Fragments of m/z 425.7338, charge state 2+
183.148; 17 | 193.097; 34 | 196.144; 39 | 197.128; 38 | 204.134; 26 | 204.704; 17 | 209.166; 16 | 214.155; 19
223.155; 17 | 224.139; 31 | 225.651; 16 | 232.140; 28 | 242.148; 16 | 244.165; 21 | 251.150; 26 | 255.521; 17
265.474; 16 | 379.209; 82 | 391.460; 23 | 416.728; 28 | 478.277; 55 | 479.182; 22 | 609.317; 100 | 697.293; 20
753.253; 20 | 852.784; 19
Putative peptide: QLMVFGR
Confidence: near certain, 99%
Modified residues: none
Formula: C38H63N11O9S
Error: -0.1 ppm
Share of listed intensity explained: 47%
Cleavages seen: 4 of 6
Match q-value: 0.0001
Organism: Chaetomium thermophilum
Residues whose order the peaks leave open: Q1-L2, G6-R7
Identified fragments: y2 at 232.140, y3 at 379.209, y4 at 478.277, y5 at 609.317, b2 at 242.148, b2-H2O at 224.139, a2 at 214.155, prec-H2O²⁺ at 416.728

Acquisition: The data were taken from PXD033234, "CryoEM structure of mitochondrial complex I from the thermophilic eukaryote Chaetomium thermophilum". The sample derives from Thermochaetoides thermophila. Sample details: material: purified mitochondrial complex I. Protein digestion was performed with trypsin. Setup: Orbitrap Fusion Lumos, HCD.